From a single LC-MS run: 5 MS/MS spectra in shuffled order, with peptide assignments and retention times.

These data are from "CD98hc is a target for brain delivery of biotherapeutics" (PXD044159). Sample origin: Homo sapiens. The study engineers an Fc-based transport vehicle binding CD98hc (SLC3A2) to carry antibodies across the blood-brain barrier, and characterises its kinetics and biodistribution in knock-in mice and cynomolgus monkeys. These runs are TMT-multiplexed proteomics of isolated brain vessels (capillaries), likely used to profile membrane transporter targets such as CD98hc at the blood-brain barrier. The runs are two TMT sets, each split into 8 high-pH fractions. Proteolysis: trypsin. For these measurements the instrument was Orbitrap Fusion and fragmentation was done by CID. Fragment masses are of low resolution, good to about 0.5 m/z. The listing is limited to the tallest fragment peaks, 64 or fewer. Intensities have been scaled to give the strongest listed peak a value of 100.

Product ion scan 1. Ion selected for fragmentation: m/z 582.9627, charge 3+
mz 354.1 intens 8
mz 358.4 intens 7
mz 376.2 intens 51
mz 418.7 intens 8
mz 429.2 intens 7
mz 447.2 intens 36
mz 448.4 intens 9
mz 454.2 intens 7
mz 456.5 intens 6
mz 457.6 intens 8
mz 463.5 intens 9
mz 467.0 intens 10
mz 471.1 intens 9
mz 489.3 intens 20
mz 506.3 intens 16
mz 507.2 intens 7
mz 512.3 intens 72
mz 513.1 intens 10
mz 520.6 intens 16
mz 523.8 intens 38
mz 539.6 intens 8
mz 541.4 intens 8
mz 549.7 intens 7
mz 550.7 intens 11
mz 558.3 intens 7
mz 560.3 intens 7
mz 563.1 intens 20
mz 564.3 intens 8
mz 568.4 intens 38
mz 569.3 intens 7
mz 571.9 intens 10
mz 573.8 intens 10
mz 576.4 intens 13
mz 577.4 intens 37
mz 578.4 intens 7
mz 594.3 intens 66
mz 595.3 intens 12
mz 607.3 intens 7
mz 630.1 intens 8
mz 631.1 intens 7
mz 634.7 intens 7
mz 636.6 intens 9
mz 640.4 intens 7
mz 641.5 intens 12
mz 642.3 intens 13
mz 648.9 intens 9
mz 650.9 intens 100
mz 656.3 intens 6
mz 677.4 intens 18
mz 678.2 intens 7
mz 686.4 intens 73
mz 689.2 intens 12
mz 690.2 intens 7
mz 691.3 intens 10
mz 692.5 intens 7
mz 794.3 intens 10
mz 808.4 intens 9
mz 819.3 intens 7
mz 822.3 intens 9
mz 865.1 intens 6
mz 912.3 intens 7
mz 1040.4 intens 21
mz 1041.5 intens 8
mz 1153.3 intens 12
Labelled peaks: 376.2 y1 | 429.2 y2-18 | 447.2 y2 | 448.4 y2 isotope | 454.2 b9-18(2+) | 463.5 b9(2+) | 520.6 b10(2+) | 541.4 y8(2+) | 568.4 b11-18(2+) | 577.4 b11(2+) | 594.3 y3 | 595.3 y3 isotope | 648.9 y10(2+) | 650.9 b12(2+) | 677.4 b13-18(2+) | 686.4 b13(2+) | 794.3 b8 | 822.3 y5 | 1040.4 b10 | 1041.5 b10 isotope | 1153.3 b11
Candidates, best first:
1) HPESNTAGMDIFAK(+229.16) | near certain, 99%
Retention time: 65.2 min

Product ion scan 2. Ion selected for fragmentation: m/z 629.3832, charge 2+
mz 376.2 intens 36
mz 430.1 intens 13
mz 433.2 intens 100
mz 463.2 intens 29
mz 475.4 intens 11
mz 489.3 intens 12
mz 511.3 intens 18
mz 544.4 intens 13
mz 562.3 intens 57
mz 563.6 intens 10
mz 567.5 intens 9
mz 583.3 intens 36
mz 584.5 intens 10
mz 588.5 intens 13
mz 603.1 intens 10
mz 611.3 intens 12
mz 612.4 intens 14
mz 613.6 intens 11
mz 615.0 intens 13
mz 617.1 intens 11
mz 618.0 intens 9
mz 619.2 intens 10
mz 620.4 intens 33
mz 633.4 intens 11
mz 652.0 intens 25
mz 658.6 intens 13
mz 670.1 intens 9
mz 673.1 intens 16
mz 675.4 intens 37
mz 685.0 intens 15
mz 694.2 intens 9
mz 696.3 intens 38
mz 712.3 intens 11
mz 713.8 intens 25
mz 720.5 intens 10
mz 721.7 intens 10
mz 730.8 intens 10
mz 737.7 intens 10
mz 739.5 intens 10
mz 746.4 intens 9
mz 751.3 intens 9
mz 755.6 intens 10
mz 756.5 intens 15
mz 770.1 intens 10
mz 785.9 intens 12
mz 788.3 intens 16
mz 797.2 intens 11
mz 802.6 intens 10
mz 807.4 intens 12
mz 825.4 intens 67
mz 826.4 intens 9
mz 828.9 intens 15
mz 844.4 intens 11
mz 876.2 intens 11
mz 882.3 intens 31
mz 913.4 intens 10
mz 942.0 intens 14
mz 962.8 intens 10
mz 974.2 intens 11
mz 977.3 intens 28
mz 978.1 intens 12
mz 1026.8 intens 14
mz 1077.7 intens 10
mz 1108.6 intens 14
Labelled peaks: 376.2 y1 | 433.2 y2 | 562.3 y3 | 583.3 b6 | 584.5 b6 isotope | 620.4 p-18(2+) | 675.4 y4 | 696.3 b7 | 788.3 y5 | 807.4 b8-18 | 825.4 b8 | 826.4 b8 isotope | 882.3 b9
Candidates, best first:
1) AVLDALLEGK(+229.16) | near certain, 99%
Retention time: 128.5 min

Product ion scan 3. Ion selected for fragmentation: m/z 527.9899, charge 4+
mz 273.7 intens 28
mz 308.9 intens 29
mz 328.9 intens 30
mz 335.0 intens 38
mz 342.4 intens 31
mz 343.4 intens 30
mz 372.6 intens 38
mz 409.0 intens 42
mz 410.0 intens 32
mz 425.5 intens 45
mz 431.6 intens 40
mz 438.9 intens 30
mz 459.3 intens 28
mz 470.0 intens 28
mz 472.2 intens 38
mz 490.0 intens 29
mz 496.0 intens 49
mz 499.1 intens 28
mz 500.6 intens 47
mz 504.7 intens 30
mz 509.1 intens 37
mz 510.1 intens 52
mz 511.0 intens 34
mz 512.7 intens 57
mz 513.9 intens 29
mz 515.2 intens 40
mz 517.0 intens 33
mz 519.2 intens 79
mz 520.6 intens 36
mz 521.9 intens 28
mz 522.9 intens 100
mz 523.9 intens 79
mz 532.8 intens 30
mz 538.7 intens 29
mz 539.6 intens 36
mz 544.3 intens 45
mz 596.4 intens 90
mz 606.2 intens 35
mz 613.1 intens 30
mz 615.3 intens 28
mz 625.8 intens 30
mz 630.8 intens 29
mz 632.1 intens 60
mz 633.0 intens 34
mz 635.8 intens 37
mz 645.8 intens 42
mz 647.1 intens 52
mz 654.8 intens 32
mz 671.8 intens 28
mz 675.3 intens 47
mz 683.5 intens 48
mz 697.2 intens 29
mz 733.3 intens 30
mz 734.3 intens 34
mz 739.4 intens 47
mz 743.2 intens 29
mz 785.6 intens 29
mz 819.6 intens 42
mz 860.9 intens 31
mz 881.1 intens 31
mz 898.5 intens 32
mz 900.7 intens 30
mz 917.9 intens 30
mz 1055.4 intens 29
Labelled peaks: 335.0 y2 | 472.2 y3 | 513.9 b7-18(2+) | 522.9 b7(2+) | 596.4 b8(2+) | 632.1 y4 | 647.1 b9(2+) | 654.8 y10(2+) | 675.3 b10(2+) | 739.4 b11(2+) | 743.2 y5-17 | 785.6 y12(2+) | 819.6 b12(2+)
Candidates, best first:
1) (+229.16)-RGPTC(+57.02)NEFTGQC(+57.02)HC(+57.02)R | near certain, 99%
Retention time: 12.9 min

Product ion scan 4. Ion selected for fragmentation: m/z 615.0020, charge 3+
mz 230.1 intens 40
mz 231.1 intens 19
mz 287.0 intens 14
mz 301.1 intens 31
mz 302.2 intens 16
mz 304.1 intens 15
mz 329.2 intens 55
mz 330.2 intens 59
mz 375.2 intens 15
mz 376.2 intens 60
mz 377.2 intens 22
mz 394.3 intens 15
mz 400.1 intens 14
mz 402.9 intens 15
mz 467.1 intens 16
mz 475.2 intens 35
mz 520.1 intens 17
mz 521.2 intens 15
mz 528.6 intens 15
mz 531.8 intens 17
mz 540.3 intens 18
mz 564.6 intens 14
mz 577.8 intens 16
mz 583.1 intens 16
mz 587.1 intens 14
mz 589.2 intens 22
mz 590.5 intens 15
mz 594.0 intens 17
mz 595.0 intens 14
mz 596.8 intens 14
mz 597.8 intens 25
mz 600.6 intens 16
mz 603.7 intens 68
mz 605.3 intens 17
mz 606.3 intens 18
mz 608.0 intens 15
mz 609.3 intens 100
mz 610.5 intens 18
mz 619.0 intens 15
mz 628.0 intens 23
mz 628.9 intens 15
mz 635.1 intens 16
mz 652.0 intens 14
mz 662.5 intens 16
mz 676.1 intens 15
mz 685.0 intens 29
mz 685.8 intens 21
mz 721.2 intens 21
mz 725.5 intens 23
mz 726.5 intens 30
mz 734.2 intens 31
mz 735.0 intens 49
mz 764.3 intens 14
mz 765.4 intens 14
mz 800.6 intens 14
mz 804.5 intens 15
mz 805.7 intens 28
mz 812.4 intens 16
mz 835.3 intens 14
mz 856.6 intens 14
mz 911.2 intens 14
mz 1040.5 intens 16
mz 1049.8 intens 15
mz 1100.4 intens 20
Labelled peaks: 376.2 y1 | 475.2 y2 | 520.1 b5 or b9(2+) | 540.3 y7(2+) | 589.2 y3 | 609.3 p-18(3+) | 628.0 b11(2+) | 635.1 b6 | 662.5 y9(2+) | 685.0 b12(2+) | 725.5 b13-18(2+) | 734.2 b13(2+) | 764.3 b7 | 804.5 y5 | 911.2 b8
Candidates, best first:
1) GHIIVDEFQNTNVK(+229.16) | near certain, 99%
Retention time: 67.7 min

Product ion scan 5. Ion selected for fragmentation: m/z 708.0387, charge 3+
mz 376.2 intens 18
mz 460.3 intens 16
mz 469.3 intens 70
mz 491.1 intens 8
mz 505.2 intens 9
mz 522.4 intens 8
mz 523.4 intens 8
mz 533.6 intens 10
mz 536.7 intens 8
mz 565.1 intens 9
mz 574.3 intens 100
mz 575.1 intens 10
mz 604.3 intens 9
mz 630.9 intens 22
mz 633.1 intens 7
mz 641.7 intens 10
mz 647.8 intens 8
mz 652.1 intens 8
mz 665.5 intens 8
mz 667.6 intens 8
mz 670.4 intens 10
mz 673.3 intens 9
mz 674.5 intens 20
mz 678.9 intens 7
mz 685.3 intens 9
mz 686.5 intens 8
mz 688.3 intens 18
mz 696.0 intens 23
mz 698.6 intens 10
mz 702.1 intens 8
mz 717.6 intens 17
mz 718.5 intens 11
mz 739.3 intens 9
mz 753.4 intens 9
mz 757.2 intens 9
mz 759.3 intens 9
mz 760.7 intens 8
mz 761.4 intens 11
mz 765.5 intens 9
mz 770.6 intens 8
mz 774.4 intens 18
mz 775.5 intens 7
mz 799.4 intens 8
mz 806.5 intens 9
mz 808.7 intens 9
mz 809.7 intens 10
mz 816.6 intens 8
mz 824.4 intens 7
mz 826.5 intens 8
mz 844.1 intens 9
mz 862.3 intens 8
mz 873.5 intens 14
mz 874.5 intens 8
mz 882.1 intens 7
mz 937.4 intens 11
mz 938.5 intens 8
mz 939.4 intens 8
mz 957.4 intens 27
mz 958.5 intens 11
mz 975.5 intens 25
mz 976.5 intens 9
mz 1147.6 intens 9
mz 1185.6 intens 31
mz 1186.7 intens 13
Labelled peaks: 376.2 y1 | 469.3 y6(2+) | 505.2 y2-18 | 536.7 b11(2+) | 574.3 y8(2+) | 630.9 y9(2+) | 633.1 b13-18(2+) | 641.7 b13(2+) | 670.4 b7-18 | 674.5 y10(2+) | 685.3 b14(2+) | 688.3 b7 | 702.1 p-18(3+) | 753.4 y4 | 774.4 y12(2+) | 824.4 y13(2+) | 862.3 b9 | 937.4 y6 | 938.5 y6 isotope | 975.5 b10 | 976.5 b10 isotope | 1147.6 y8 | 1185.6 b12 | 1186.7 b12 isotope
Candidates, best first:
1) TGESTVLSSIPLPSDDFK(+229.16) | near certain, 99%
Retention time: 150.9 min